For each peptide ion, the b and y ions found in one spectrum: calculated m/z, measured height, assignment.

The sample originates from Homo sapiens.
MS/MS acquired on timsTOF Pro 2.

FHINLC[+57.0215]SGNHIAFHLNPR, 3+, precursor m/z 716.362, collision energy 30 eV
* 285.135 -- 994 b2
* 398.219 -- 673 b3
* 484.277 -- 550 y8^2
* 499.299 -- 251 y4
* 512.262 -- 320 b4
* 590.769 -- 695 b10^2
* 625.346 -- 892 b5
* 636.358 -- 599 y5
* 647.311 -- 892 b11^2
* 681.855 -- 978 y12^2
* 682.830 -- 769 b12^2
* 756.364 -- 539 b13^2
* 761.870 -- 999 y13^2
* 783.426 -- 139 y6
* 818.412 -- 844 y14^2
* 854.463 -- 465 y7
* 875.434 -- 695 y15^2
* 931.976 -- 785 y16^2
* 938.457 -- 486 b16^2
* 1043.473 -- 305 b9

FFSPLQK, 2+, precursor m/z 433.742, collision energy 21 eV
* 275.171 -- 143 y2
* 295.144 -- 200 b2
* 382.176 -- 147 b3
* 388.255 -- 127 y3
* 479.229 -- 258 b4
* 485.308 -- 324 y4
* 572.340 -- 999 y5
* 592.313 -- 150 b5
* 719.409 -- 375 y6
* 720.372 -- 91 b6

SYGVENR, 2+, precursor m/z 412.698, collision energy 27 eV
* 289.162 -- 597 y2
* 308.124 -- 342 b3
* 418.204 -- 346 y3
* 517.273 -- 307 y4
* 574.294 -- 999 y5

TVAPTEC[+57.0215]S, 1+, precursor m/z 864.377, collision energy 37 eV
* 369.213 -- 500 b4
* 593.224 -- 999 y5
* 599.304 -- 859 b6
* 664.261 -- 769 y6
* 759.334 -- 270 b7